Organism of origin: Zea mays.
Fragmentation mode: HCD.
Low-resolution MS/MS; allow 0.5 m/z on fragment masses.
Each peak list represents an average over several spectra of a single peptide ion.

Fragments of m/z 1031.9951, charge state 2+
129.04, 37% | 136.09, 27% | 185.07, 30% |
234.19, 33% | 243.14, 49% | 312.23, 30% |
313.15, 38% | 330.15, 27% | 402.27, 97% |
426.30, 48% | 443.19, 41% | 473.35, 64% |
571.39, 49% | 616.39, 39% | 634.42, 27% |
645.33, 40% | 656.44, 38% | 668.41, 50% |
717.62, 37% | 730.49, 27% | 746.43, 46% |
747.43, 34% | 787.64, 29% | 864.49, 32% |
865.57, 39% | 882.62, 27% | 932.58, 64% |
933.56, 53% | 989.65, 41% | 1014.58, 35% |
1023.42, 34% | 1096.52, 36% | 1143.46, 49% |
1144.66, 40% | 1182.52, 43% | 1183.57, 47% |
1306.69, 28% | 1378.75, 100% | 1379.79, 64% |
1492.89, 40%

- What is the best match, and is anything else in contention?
  QNSLQNPVSYWTGDAPASK - confident

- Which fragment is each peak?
  y2 +SK 234.19
y4 +PA 402.27
y5 +A 473.35
y7 +GD 645.33
y8 +T 746.43
y9 +W 932.58
y11 +SY 1182.52
y13 +PV 1378.75
y14 +N 1492.89
b2 +QN 243.14
b3 +S 330.15
b4 +L 443.19
b5 +Q 571.39
b3-H2O 312.23
b3-NH3 313.15
b4-NH3 426.30
b6-NH3 668.41
b8-NH3 864.49
p-H2O++ 1023.42
Y immonium 136.09
y13 M+1 1379.79

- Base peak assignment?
  m/z 1378.75 corresponds to y13, i.e. the last 13 residues (PVSYWTGDAPASK), charge 1+.

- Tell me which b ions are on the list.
  b2, b3, b4 and b5.

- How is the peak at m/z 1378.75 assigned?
  The m/z 1378.75 peak is y13, meaning the last 13 residues (PVSYWTGDAPASK), charge 1+.

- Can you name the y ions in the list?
  y2, y4, y5, y7, y8, y9, y11, y13 and y14.